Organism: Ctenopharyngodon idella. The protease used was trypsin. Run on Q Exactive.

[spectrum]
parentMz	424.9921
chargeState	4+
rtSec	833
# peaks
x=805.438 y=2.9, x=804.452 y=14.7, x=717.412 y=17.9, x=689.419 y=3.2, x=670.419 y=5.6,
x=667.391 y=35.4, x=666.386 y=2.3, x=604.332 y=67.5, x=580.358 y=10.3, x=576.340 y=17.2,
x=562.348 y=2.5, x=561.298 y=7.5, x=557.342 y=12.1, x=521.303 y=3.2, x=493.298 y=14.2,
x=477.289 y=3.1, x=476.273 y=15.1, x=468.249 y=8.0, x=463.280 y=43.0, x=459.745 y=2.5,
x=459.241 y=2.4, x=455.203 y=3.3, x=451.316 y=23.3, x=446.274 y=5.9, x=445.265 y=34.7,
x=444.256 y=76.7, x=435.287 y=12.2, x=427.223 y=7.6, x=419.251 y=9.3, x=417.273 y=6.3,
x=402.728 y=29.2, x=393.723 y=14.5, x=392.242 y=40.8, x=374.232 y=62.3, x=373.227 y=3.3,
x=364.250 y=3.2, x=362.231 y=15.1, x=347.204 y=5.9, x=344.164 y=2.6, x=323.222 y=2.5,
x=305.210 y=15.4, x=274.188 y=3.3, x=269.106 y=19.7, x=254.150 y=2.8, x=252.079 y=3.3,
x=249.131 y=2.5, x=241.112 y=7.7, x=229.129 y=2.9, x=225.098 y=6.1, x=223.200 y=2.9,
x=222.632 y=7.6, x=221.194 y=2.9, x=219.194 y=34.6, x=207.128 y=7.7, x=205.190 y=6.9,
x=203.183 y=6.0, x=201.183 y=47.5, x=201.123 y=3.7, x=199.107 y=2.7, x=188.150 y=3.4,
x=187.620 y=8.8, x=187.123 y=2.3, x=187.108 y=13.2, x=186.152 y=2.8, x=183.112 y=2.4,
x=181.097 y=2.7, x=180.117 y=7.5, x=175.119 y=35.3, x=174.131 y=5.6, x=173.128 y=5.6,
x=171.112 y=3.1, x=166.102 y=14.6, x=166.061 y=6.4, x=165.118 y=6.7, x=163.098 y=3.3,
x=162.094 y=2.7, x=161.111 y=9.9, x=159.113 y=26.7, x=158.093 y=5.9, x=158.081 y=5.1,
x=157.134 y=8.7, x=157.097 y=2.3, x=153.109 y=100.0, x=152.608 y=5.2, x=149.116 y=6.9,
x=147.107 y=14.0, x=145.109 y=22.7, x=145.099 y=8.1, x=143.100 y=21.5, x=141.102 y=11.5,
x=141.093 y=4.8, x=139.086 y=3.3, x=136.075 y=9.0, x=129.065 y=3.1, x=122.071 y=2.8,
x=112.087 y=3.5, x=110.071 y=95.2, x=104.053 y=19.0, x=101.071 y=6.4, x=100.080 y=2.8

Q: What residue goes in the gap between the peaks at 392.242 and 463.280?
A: The residue matching the gap of 71.038 is alanine (A), residue mass 71.037.

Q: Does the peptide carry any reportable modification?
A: Affirmative: an iTRAQ 8-plex tag on the N-terminus and an iTRAQ 8-plex tag on K10.

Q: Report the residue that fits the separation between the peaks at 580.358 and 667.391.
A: The difference is 87.033, which corresponds to serine (S), residue mass 87.032.

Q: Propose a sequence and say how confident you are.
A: (itraq8)-SALSVMHSEK(itraq8)
Probability: 99%

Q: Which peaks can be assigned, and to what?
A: immonium M (104.053) | immonium H (110.071) | whole tag (305.210) | a(1) (364.250) | b(1) (392.242) | y(4)-H2O^2 (393.723) | y(4)^2 (402.728) | a(2) (435.287) | b(2)-H2O (445.265) | y(1) (451.316) | internal SVMH (455.203) | y(5)-H2O^2 (459.241) | y(5)-H2O^2 13C (459.745) | b(2) (463.280) | y(5)^2 (468.249) | y(7)^2 (561.298) | y(2)-H2O (562.348) | y(2) (580.358) | y(3) (667.391) | y(4) (804.452)

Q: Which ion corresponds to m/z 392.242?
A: m/z 392.242 corresponds to b(1), i.e. the first residue (S), charge 1+.